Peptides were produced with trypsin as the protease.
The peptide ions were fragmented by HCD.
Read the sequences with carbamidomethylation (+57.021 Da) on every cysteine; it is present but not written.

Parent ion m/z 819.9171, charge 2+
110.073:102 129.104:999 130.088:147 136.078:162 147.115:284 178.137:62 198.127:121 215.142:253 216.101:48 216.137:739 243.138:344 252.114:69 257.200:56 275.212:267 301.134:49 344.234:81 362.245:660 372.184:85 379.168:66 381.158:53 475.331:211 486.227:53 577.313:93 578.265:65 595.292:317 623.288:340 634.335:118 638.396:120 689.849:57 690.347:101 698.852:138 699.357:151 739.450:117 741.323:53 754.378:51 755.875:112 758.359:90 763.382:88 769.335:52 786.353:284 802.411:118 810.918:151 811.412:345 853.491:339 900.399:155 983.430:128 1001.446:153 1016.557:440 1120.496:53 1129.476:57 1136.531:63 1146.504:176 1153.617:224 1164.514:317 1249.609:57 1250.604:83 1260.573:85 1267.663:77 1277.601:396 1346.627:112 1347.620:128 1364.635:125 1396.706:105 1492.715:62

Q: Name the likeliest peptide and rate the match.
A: LEENHYNTYISKK
Estimated probability: 0.99
Competing matches: n/a

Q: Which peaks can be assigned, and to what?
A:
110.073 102 H immonium
129.104 999 y1-H2O
130.088 147 y1-NH3
136.078 162 Y immonium
147.115 284 y1
178.137 62 n/a
198.127 121 int SK-H2O
215.142 253 a2
216.101 48 int NT
216.137 739 int SK
243.138 344 b2
252.114 69 int NH
257.200 56 y2-H2O
275.212 267 y2
301.134 49 int HY
344.234 81 y3-H2O
362.245 660 y3
372.184 85 b3
379.168 66 int YNT
381.158 53 int ENH
475.331 211 y4
486.227 53 b4
577.313 93 y9^2
578.265 65 n/a
595.292 317 a5
623.288 340 b5
634.335 118 y10^2
638.396 120 y5
689.849 57 y11-H2O^2
690.347 101 y11-NH3^2
698.852 138 y11^2
699.357 151 y11^2+i
739.450 117 y6
741.323 53 n/a
754.378 51 y12-H2O^2
755.875 112 n/a
758.359 90 a6
763.382 88 y12^2
769.335 52 n/a
786.353 284 b6
802.411 118 n/a
810.918 151 prec-H2O^2
811.412 345 prec-NH3^2
853.491 339 y7
900.399 155 b7
983.430 128 b8-H2O
1001.446 153 b8
1016.557 440 y8
1120.496 53 n/a
1129.476 57 n/a
1136.531 63 n/a
1146.504 176 b9-H2O
1153.617 224 y9
1164.514 317 b9
1249.609 57 a10
1250.604 83 a10+i
1260.573 85 b10-NH3
1267.663 77 y10
1277.601 396 b10
1346.627 112 b11-H2O
1347.620 128 b11-H2O+i
1364.635 125 b11
1396.706 105 y11
1492.715 62 n/a